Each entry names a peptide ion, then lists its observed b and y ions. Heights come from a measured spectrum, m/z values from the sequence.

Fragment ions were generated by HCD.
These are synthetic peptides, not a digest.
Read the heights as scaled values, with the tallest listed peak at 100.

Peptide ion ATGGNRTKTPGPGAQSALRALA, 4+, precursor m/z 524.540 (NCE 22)
173.09 33 b2
203.14 6 y2
272.18 3 y5++
274.18 1 y3
307.70 7 y6++
351.22 16 y7++
380.20 2 b12+++
399.21 4 b13+++
415.25 17 y8++
422.89 20 b14+++
430.28 18 y4
444.24 6 b9++
465.58 46 b15+++
494.59 33 b16+++
518.27 7 b17+++
521.28 10 b11++
543.36 83 y5
556.31 13 y12++
569.80 1 b12++
598.31 27 b13++
604.84 3 y13++
607.99 12 b19+++
614.40 49 y6
622.68 4 y19+++
631.67 76 b20+++
633.83 89 b14++
641.69 35 y20+++
669.37 68 b21+++
675.37 10 y21+++
697.86 45 b15++
701.43 100 y7
741.38 23 b16++
776.89 10 b17++
829.49 6 y8

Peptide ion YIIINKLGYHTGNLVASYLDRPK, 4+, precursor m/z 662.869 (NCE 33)
147.11 43 y1
244.17 90 y2
277.15 100 b2
390.24 32 b3
396.22 10 y6++
400.27 28 y3
439.74 28 y7++
475.26 21 y8++
515.29 83 y4
524.28 11 y14+++
628.38 70 y5
638.36 12 y11++
716.05 14 y19+++
744.40 49 b13++
753.75 28 y20+++
791.44 73 y6
800.95 54 b14++
867.45 21 y15++
878.47 75 y7
895.96 31 y16++
949.51 100 y8
952.50 31 y17++
1048.58 28 y9
1073.57 19 y19++

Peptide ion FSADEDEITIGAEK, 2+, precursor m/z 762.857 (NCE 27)
147.11 55 y1
235.11 70 b2
404.21 100 y4
421.17 27 b4
618.35 69 y6
731.43 32 y7
860.47 39 y8
975.50 51 y9
1104.54 48 y10
1219.57 51 y11
1290.61 63 y12
1377.64 22 y13

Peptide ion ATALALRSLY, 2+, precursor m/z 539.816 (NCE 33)
173.09 20 b2
182.08 14 y1
244.13 6 b3
295.17 2 y2
357.21 7 b4
392.74 1 b8++
418.26 1 y7++
428.25 4 b5
538.30 15 y4
541.33 4 b6
651.38 41 y5
697.44 7 b7
722.42 100 y6
784.47 9 b8
835.50 48 y7
897.55 11 b9
906.54 55 y8
1007.59 3 y9

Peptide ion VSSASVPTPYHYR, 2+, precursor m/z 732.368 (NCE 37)
175.12 5 y1
187.11 5 b2
274.14 1 b3
338.18 4 y2
345.18 1 b4
432.21 2 b5
475.24 3 y3
638.30 1 y4
735.36 14 y5
836.40 4 y6
933.46 100 y7
1032.53 6 y8
1119.56 10 y9
1190.60 3 y10
1277.63 3 y11
1364.66 1 y12

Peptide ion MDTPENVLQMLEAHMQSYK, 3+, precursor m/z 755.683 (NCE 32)
147.11 74 y1
199.11 22 y3++
247.07 100 b2
348.12 37 b3
397.21 21 y3
656.31 21 y5
739.86 11 y12++
793.37 21 y6
846.42 12 y14++
864.40 22 y7
959.46 21 y16++
993.45 25 y8
1106.53 19 y9
1237.57 15 y10
1365.63 12 y11

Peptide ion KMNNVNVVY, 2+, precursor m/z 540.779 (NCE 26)
182.08 55 y1
281.15 30 y2
294.15 3 b5++
351.17 18 b6++
374.19 1 b3
400.71 18 b7++
450.24 3 b8++
488.23 3 b4
494.26 1 y4
587.30 8 b5
701.34 38 b6
800.41 100 b7
821.42 1 y7
899.48 38 b8

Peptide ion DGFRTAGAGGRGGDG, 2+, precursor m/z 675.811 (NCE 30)
191.07 1 y2
320.12 6 b3
476.23 2 b4
516.25 1 y12++
518.23 1 y6
523.76 3 b11++
575.25 2 y7
580.78 9 b13++
589.79 3 y13++
618.30 100 y14++
638.29 39 b14++
646.29 1 y8
648.31 1 b6
703.31 4 y9
774.35 3 y10
776.37 2 b8
875.40 5 y11
1031.50 2 y12

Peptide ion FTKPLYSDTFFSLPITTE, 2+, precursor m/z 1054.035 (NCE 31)
148.06 13 y1
249.11 19 y2
350.16 28 y3
377.22 9 b3
463.24 2 y4
474.27 2 b4
560.29 100 y5
587.36 5 b5
600.80 1 b10++
673.38 7 y6
717.85 2 b12++
750.42 7 b6
760.41 2 y7
774.39 1 b13++
822.92 1 b14++
837.45 3 b7
879.46 1 b15++
907.48 1 y8
952.48 7 b8
1053.53 5 b9
1200.59 6 b10
1270.62 1 y11
1347.66 5 b11
1434.69 6 b12
1547.78 13 b13
1644.83 1 b14
1757.91 2 b15

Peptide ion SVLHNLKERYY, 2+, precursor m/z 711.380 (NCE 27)
182.08 1 y1
187.11 25 b2
300.19 5 b3
345.14 2 y2
437.25 23 b4
461.26 1 b8++
493.26 6 y7++
501.25 14 y3
539.31 19 b9++
551.29 16 b5
561.79 100 y8++
618.33 80 y9++
620.84 21 b10++
630.29 12 y4
664.38 12 b6
667.86 7 y10++
758.38 22 y5
792.47 3 b7
871.47 20 y6
921.52 2 b8
985.51 47 y7
1077.62 1 b9
1122.57 22 y8
1235.65 7 y9

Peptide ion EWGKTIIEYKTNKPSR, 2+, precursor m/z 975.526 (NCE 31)
175.12 15 y1
262.15 4 y2
316.13 15 b2
359.20 62 y3
373.15 8 b3
487.30 18 y4
501.25 16 b4
601.34 18 y5
602.29 27 b5
702.39 44 y6
715.38 20 b6
725.41 14 y12++
789.45 20 y13++
817.96 44 y14++
828.46 14 b7
830.48 40 y7
911.00 19 y15++
957.50 20 b8
993.55 63 y8
1120.57 4 b9
1122.59 91 y9
1235.67 100 y10
1348.76 54 y11
1449.81 73 y12
1463.75 4 b12
1634.92 7 y14

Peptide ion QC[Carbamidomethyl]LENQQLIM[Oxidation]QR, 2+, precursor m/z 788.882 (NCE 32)
175.12 26 y1
289.10 57 b2
303.18 33 y2
402.18 22 b3
450.21 100 y3
523.77 1 y8++
531.22 9 b4
563.30 64 y4
645.27 10 b5
676.38 60 y5
773.32 5 b6
804.44 53 y6
901.38 2 b7
932.50 31 y7
1046.54 47 y8
1175.58 36 y9
1288.67 28 y10
1448.70 2 y11